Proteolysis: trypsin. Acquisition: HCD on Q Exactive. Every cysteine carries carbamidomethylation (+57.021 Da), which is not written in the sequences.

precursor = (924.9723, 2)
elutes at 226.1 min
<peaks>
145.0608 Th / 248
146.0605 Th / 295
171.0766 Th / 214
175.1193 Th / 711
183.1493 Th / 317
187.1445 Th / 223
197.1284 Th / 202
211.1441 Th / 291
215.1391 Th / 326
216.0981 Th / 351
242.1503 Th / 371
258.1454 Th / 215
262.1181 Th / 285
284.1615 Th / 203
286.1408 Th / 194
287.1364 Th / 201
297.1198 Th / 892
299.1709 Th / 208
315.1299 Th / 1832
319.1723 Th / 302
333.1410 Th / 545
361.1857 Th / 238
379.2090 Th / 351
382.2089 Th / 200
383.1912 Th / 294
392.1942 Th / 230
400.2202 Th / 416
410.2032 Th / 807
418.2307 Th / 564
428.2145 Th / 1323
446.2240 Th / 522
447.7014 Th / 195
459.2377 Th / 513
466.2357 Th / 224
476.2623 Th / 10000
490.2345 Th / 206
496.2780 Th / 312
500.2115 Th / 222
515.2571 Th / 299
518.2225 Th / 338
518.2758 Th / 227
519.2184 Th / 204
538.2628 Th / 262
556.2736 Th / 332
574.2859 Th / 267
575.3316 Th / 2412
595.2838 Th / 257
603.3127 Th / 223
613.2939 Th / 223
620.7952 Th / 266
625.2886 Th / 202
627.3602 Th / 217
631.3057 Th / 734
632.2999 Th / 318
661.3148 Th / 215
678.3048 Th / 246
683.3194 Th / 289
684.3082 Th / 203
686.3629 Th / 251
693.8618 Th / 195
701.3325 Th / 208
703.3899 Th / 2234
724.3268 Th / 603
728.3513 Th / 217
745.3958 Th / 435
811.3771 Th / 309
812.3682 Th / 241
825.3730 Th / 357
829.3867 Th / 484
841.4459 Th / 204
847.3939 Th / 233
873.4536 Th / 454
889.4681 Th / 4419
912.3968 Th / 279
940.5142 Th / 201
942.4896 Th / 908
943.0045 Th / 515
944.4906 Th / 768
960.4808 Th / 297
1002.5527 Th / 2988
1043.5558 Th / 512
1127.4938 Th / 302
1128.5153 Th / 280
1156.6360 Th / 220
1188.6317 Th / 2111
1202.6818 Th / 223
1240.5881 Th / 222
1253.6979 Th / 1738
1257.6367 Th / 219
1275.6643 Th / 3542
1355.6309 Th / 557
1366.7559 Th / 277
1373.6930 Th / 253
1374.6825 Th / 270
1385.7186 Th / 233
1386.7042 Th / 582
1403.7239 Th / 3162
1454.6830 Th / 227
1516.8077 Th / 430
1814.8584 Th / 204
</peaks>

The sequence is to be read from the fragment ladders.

The precursor ion at m/z 924.9723 carries charge 2+, so its neutral mass is 1847.930 Da.

y ions in order from the C-terminus, measured from water plus a proton (19.018):
y1 175.1193: +156.1015 = R
y3 379.2090: +204.0897 = perhaps F + G (order unknown)
y4 476.2623: +97.0533 = P
y5 575.3316: +99.0693 = V
y6 703.3899: +128.0583 = Q
y7 889.4681: +186.0782 = W
y8 1002.5527: +113.0846 = L/I
y9 1188.6317: +186.0790 = W
y10 1275.6643: +87.0326 = S
y11 1403.7239: +128.0596 = Q
y12 1516.8077: +113.0838 = L/I
MH+ - last y ion: 332.13 = an unassigned stretch

b series, N-terminal residue first, counted from a proton (1.007):
b2 145.0608: +144.0535 = perhaps G + S (order unknown)
b4 333.1410: +188.0802 = perhaps G + M, or S + T (order unknown)
b5 446.2240: +113.0830 = L/I
b6 574.2859: +128.0619 = Q
b7 661.3148: +87.0289 = S
b8 847.3939: +186.0791 = W
b9 960.4808: +113.0869 = L/I
b ion 1373.6930: +413.2122 = an unassigned stretch

Partial sequence: (144.0535 Da)(188.0802 Da)LQSWLWQVP(204.0897 Da)R. Mass does not tell L from I, so L stands for either.

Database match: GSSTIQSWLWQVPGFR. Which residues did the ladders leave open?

144.0535 Da is GS, whose residues add up to 144.053.
188.0802 Da is ST, whose residues add up to 188.080.
204.0897 Da is GF, whose residues add up to 204.090.
Its calculated mass is 1847.932 Da, and the precursor gives 1847.930.

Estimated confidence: 99%
Identified fragments: {"y4": 476.2623, "y7": 889.4681, "y10": 1275.6643, "y11": 1403.7239, "y8": 1002.5527, "y5": 575.3316, "y6": 703.3899, "y9": 1188.6317, "b4-H2O": 315.1299, "b5-H2O": 428.2145, "y1": 175.1193, "y11-NH3": 1386.7042, "a5": 418.2307, "b4": 333.1410, "b5": 446.2240, "y4-NH3": 459.2377, "b8-H2O": 829.3867, "y12": 1516.8077, "internal IQ": 242.1503, "y3": 379.2090, "internal QS": 216.0981, "b6-H2O": 556.2736, "internal TI": 215.1391, "b9": 960.4808, "b6": 574.2859, "b12": 1373.6930, "y6-NH3": 686.3629, "b2": 145.0608, "b8": 847.3939, "y11-H2O": 1385.7186, "internal TI-CO": 187.1445, "b7": 661.3148, "internal VP": 197.1284, "internal QVPG": 382.2089}